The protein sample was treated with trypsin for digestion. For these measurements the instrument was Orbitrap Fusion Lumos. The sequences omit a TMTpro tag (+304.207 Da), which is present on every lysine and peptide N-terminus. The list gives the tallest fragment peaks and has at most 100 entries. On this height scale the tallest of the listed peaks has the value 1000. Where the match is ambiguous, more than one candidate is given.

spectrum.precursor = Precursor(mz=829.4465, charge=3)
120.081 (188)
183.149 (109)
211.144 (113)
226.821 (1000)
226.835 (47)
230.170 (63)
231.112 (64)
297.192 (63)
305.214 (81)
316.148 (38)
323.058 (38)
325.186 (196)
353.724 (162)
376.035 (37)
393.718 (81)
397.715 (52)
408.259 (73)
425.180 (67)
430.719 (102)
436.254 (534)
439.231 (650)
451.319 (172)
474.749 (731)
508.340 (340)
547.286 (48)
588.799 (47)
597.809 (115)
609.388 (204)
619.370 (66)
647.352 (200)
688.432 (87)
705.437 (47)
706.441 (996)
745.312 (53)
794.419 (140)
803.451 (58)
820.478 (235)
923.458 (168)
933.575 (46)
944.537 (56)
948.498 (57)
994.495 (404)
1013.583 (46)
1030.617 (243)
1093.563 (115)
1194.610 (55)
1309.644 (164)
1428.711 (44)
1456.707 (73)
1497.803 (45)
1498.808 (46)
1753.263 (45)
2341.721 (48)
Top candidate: MPNFT(fo)AVTDFPLNPTGK
Match probability: 90%
Mods: formylation on T5
Matched intensity: 59%
Cleavages seen: 15 of 16
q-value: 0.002
Protein match: EF-hand domain-containing protein (Bd2723, Q6MJP7)
Taxon: Bdellovibrio bacteriovorus
Observed mass: 2485.318 Da
Order not fixed by the main ion series: P2-N3
Fragment assignments: 120.081 imm F, 183.149 int(PL-CO), 211.144 int(PL), 305.214 intact tag, 316.148 int(VTD), 325.186 int(PLN), 353.724 y4²⁺, 408.259 a1, 436.254 b1, 451.319 y1, 508.340 y2, 609.388 y3, 647.352 b3, 688.432 y4-H2O, 706.441 y4, 794.419 b4, 803.451 y5-NH3, 820.478 y5, 923.458 b5, 933.575 y6, 994.495 b6, 1013.583 y7-NH3, 1030.617 y7, 1093.563 b7, 1194.610 b8, 1309.644 b9, 1428.711 a10, 1456.707 b10